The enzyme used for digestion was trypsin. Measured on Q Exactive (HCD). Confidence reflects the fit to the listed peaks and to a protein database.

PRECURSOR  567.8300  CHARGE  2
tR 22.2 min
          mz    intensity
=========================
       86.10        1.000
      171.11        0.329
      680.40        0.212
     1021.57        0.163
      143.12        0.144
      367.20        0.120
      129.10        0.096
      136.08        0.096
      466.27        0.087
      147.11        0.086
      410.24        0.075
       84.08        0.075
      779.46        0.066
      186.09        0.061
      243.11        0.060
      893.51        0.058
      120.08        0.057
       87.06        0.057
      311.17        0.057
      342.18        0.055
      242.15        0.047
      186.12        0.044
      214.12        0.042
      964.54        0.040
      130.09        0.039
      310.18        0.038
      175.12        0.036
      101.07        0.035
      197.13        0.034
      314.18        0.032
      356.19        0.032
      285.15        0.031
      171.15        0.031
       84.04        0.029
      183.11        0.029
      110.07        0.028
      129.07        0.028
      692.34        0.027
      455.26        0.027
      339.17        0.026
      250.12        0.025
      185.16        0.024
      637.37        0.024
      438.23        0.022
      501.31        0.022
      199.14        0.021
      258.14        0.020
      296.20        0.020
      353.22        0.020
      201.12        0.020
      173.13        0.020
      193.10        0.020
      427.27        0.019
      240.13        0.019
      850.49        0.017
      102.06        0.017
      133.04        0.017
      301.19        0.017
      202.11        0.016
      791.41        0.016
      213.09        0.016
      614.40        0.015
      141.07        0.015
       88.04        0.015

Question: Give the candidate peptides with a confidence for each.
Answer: IGANVLTVGYK (prob. 0.99)

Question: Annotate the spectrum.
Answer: [(86.10, "imm(L/I)"), (171.11, "b_2"), (680.40, "y_6"), (1021.57, "y_10"), (143.12, "a_2"), (367.20, "y_3"), (129.10, "y_1-H2O"), (136.08, "imm(Y)"), (466.27, "y_4"), (147.11, "y_1"), (84.08, "imm(K-NH3)"), (779.46, "y_7"), (186.09, "internal-AN"), (243.11, "internal-GAN"), (893.51, "y_8"), (87.06, "imm(N)"), (342.18, "internal-GANV"), (242.15, "b_3"), (186.12, "internal-NV-CO"), (214.12, "internal-NV"), (964.54, "y_9"), (130.09, "y_1-NH3"), (310.18, "y_2"), (101.07, "internal-GA-CO"), (356.19, "b_4"), (285.15, "internal-ANV"), (183.11, "internal-TV-H2O"), (129.07, "internal-GA"), (455.26, "b_5"), (339.17, "b_4-NH3"), (438.23, "b_5-NH3"), (258.14, "internal-TVG"), (201.12, "internal-TV"), (173.13, "internal-TV-CO"), (427.27, "a_5"), (240.13, "internal-TVG-H2O")]